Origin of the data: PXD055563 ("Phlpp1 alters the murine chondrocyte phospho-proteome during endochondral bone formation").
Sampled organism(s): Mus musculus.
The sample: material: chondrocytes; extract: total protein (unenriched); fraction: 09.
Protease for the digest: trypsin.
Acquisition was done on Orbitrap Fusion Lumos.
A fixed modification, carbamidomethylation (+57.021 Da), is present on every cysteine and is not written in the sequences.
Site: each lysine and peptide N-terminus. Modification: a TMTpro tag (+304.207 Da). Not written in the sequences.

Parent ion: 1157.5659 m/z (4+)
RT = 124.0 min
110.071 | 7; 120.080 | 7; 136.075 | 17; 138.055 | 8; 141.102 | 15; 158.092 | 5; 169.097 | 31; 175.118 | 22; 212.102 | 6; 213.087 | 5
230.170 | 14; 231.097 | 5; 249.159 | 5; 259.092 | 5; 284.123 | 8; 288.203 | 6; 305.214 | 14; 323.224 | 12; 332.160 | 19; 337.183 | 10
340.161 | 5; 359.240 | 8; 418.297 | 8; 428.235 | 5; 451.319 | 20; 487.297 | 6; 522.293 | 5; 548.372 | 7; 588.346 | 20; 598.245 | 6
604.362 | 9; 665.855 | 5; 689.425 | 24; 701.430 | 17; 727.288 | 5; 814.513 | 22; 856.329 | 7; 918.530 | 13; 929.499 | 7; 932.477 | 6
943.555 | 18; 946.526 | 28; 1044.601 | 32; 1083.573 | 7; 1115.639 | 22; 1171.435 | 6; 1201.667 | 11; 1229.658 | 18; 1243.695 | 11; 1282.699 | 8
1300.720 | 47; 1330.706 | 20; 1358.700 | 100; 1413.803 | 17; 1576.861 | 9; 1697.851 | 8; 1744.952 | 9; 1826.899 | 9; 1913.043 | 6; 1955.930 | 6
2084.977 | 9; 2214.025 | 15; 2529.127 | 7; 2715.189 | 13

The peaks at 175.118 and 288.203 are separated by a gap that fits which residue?
A residue mass of 113.084, that of leucine or isoleucine (L/I), matches the observed gap of 113.085.

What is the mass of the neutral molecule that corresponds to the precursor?
That works out to 4626.234 Da: (m/z − 1.00728) × 4.

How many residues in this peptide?
It has 39 residues.

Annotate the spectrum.
1358.700 b(8), 1300.720 y(12), 1044.601 y(9), 169.097 int PA, 946.526 b(5), 689.425 b(3), 814.513 y(7), 175.118 y(1), 1115.639 y(10), 1330.706 a(8), 588.346 y(5), 332.160 int PAY, 1229.658 b(7), 943.555 y(8), 136.075 Y immonium, 701.430 y(6), 1413.803 y(13), 141.102 int PA-CO, 2214.025 b(16), 305.214 whole tag, 2715.189 b(21), 918.530 a(5), 1201.667 a(7), 1243.695 y(11), 1744.952 y(16), 1826.899 b(13), 2084.977 b(15), 1576.861 y(14), 359.240 y(3), 284.123 int EPG, 1282.699 y(12)-H2O, 1697.851 b(12), 929.499 b(5)-NH3, 2529.127 b(19), 1955.930 b(14), 487.297 y(4), 1913.043 y(18), 288.203 y(2), 598.245 int PGGQEE, 212.102 int PGG, 340.161 int PGGQ, 522.293 b(6)^2, 158.092 y(1)-NH3, 213.087 int TE-H2O, 259.092 int EE, 231.097 int TE

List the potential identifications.
RLDQEPWEPGGQEEEEAEDGEPAPAYLGQATELITQALR (firm, 99%)